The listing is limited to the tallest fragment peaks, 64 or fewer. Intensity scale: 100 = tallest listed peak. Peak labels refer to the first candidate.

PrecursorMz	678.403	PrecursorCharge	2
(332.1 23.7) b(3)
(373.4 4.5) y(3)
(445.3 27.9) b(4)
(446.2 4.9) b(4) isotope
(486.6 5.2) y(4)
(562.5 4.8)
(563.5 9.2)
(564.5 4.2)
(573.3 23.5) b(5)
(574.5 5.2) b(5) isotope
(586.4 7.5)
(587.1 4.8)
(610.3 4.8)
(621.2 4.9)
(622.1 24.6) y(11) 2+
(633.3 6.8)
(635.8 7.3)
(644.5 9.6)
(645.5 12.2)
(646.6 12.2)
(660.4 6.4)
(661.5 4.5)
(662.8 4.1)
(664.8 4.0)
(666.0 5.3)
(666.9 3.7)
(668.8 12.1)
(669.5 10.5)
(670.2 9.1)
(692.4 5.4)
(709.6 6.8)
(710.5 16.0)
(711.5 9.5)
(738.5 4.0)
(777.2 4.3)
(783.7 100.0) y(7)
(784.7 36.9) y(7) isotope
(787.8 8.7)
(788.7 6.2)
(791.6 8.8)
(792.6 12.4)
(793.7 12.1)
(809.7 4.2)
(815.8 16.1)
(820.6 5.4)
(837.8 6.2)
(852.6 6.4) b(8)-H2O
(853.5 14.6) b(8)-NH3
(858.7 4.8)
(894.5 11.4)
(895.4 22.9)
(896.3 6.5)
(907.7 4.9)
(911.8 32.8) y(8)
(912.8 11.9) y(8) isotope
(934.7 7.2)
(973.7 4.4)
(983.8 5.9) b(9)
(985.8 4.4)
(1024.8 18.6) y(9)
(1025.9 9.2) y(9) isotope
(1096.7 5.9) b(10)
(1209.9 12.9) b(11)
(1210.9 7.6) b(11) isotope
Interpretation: (ac)-AAM(ox)LQPSIILLK
Confidence: 99%
Chemical formula: C62H110N14O17S
Calculated monoisotopic mass: 1354.7894 Da
Organism: Selaginella moellendorffii

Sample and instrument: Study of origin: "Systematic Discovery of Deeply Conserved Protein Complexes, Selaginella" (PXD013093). The sample analysed here came from Selaginella moellendorffii. Experimental condition: run type: fraction series; material: green tissue; extract: native protein extract, size exclusion chromatography; fraction: SEC fraction 06. Enzyme: trypsin. Note that the instrument was Orbitrap Fusion Lumos. Fragment m/z values are accurate only to about 0.5.